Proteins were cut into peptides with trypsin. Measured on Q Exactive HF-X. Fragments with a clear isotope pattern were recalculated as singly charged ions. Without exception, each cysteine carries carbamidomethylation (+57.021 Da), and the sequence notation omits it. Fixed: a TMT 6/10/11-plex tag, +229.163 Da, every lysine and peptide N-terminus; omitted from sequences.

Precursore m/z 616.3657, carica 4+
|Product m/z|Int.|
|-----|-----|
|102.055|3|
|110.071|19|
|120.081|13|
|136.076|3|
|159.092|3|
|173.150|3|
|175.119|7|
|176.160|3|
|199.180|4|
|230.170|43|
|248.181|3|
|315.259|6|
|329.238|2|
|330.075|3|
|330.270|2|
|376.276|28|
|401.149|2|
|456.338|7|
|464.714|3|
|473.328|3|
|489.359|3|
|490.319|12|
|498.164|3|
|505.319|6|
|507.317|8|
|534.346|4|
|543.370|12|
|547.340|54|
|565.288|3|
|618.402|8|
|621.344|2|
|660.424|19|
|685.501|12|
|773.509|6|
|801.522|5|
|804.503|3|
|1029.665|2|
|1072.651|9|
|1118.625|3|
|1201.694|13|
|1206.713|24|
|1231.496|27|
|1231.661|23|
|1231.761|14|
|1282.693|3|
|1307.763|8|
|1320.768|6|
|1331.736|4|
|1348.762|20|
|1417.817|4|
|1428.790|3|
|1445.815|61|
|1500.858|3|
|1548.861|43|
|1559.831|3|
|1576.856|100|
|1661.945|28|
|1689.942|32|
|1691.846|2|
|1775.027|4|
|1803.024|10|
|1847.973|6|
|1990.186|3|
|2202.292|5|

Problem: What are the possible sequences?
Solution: VKDRDEFPMILIGNK [99%]

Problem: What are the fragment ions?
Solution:
- Imm-E, 102.055
- Imm-F, 120.081
- intact tag, 230.170
- b1, 329.238
- y1, 376.276
- y2, 490.319
- y3, 547.340
- y4, 660.424
- y5, 773.509
- b3, 801.522
- b5, 1072.651
- b6, 1201.694
- a7, 1320.768
- b7-NH3, 1331.736
- b7, 1348.762
- a8, 1417.817
- b8-NH3, 1428.790
- b8, 1445.815
- a9, 1548.861
- b9-NH3, 1559.831
- b9, 1576.856
- a10, 1661.945
- b10, 1689.942
- a11, 1775.027
- b11, 1803.024

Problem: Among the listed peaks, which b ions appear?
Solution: b1, b3, b5, b6, b7, b8, b9, b10 and b11.

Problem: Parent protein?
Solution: Ras-related protein R-Ras2 (RRAS2, P62070), residues 114 to 128.

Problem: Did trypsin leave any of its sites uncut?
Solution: Cleavage was missed after K2 and R4, for a total of 2.

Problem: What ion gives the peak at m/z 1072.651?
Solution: m/z 1072.651 is assigned as b5, that is, the first 5 residues (VKDRD), charge 1+.